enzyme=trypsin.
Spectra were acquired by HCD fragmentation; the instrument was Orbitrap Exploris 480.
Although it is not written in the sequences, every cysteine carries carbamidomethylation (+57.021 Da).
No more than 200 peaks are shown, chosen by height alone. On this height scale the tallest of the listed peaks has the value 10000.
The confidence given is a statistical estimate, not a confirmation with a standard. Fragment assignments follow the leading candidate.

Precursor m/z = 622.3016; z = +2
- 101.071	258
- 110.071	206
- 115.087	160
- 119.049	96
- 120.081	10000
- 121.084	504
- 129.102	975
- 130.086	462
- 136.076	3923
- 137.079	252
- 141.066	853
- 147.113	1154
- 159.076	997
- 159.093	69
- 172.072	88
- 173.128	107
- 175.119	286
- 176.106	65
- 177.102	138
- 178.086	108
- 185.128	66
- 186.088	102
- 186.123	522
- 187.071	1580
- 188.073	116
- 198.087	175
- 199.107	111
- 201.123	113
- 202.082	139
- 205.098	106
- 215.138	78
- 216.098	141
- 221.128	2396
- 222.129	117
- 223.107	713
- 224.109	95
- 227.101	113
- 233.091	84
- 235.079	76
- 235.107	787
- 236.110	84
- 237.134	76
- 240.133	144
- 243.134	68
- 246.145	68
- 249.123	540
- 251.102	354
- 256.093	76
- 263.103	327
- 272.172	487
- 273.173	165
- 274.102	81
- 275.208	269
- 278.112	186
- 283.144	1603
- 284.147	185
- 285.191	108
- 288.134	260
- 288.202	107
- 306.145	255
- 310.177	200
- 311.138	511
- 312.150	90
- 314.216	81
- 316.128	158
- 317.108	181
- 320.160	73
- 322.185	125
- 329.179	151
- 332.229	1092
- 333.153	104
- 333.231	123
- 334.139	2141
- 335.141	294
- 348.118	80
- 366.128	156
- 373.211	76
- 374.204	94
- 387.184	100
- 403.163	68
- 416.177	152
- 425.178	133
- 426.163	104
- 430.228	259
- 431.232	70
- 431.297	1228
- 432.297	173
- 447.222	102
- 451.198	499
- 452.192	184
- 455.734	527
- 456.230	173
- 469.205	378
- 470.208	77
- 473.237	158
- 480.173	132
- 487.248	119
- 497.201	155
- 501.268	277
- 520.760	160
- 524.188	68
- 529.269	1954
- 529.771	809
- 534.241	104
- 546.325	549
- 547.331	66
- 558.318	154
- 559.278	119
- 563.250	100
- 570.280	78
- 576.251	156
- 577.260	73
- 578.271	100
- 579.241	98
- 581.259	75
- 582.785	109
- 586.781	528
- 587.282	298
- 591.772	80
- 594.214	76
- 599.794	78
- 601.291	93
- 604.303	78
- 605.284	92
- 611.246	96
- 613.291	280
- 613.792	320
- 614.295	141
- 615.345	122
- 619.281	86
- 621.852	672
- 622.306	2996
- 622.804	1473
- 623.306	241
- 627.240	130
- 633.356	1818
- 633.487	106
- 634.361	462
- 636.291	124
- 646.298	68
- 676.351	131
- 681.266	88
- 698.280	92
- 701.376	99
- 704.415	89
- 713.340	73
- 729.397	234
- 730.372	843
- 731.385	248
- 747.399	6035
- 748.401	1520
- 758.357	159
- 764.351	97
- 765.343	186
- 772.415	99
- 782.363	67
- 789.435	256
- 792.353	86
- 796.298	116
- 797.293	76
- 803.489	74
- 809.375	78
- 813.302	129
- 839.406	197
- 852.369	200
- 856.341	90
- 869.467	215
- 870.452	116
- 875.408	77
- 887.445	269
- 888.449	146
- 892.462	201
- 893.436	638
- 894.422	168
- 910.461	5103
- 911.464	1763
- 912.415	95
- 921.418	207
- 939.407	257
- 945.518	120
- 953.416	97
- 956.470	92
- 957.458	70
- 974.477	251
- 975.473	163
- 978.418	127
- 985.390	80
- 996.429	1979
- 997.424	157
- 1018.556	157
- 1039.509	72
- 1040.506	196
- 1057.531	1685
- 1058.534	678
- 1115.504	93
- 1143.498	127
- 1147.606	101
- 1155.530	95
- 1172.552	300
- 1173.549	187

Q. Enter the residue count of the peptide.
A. 11 residues in total.

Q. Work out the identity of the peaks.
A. y1 +K at 147.11, y2 +K at 275.21, y3 +G at 332.23, y4 +V at 431.30, y5 +D at 546.33, y6 +S at 633.36, y7 +N at 747.40, y7++ at 374.20, y8 +Y at 910.46, y8++ at 455.73, y9 +F at 1057.53, y9++ at 529.27, y10 +D at 1172.55, y10++ at 586.78, b2 +AD at 187.07, b3 +F at 334.14, b4 +Y at 497.20, b5 +N at 611.25, b6 +S at 698.28, b7 +D at 813.30, y1-H2O at 129.10, y1-NH3 at 130.09, y3-H2O at 314.22, y6-H2O at 615.35, y7-NH3 at 730.37, y8-NH3 at 893.44, y8-NH3++ at 447.22, y9-NH3 at 1040.51, y9-NH3++ at 520.76, y10-NH3 at 1155.53, y10-NH3++ at 578.27, b3-H2O at 316.13, b5-NH3 at 594.21, a2 at 159.08, a3 at 306.15, a4 at 469.21, parent-H2O++ at 613.29, parent-NH3++ at 613.79, int GK at 186.12, int NS at 202.08, int DF-CO at 235.11, int DF at 263.10, int YN at 278.11, int FY-CO at 283.14, int VGK at 285.19, int FY at 311.14, int NSD at 317.11, int NSDV at 416.18, int FYN at 425.18, int DFY at 426.16, int YNSD at 480.17, imm F at 120.08, imm Y at 136.08, imm F 13C at 121.08, imm Y 13C at 137.08, b2 13C at 188.07, int DF-CO 13C at 236.11, int FY-CO 13C at 284.15, y3 13C at 333.23, b3 13C at 335.14, y4 13C at 432.30, a4 13C at 470.21, y9++ 13C at 529.77, y5 13C at 547.33, y10++ 13C at 587.28, parent-NH3++ 13C at 614.30, y6 13C at 634.36, y7 13C at 748.40, y8 13C at 911.46, y9 13C at 1058.53, y10 13C at 1173.55

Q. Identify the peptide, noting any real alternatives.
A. ADFYNSDVGKK
Match probability: 99%

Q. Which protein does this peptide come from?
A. Conserved hypothetical exported protein (RL2697, Q1MFT7, Rhizobium johnstonii), residues 117 to 127 (shared; other genes: 14).

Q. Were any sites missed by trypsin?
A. Number missed: 1, directly after K10.

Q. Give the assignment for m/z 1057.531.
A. m/z: 1057.531 | Ion: y9 | Description: the last 9 residues (FYNSDVGKK), charge 1+